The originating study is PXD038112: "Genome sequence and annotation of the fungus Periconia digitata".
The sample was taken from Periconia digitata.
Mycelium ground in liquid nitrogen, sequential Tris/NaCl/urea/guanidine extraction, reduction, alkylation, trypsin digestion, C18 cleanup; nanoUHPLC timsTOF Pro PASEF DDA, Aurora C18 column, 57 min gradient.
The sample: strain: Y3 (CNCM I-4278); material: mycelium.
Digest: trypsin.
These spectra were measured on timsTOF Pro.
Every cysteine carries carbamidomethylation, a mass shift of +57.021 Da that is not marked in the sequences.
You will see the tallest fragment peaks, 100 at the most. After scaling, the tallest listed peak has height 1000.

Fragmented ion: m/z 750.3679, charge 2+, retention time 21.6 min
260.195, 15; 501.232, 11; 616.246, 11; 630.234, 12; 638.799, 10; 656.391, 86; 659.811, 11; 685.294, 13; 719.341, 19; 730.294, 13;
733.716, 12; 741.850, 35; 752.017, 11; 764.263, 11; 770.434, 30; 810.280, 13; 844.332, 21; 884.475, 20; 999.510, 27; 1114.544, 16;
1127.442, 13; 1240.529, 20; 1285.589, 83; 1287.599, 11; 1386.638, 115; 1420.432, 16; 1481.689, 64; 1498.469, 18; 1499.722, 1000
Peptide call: LTGDNDNNPDAILK, 0.99
Modified residues: none
Chemical formula: C62H102N18O25
Calculated monoisotopic mass: 1498.7264 Da
Precursor error: -3.4 ppm
Bonds covered: 8 of 13
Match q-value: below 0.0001
Protein match: FAD/NAD(P)-binding domain-containing protein (PDIGIT_LOCUS7704, A0A9W4XRA5)
Residues: 384-397
Order not shown by the fragments: G3-N5, P9-A11, L13-K14
Fragment matches: [(260.195, "y2"), (501.232, "b5"), (616.246, "b6"), (656.391, "y6"), (730.294, "b7"), (741.850, "precursor-NH3++"), (770.434, "y7"), (844.332, "b8"), (884.475, "y8"), (999.510, "y9"), (1127.442, "b11"), (1240.529, "b12"), (1285.589, "y12"), (1386.638, "y13"), (1499.722, "precursor")]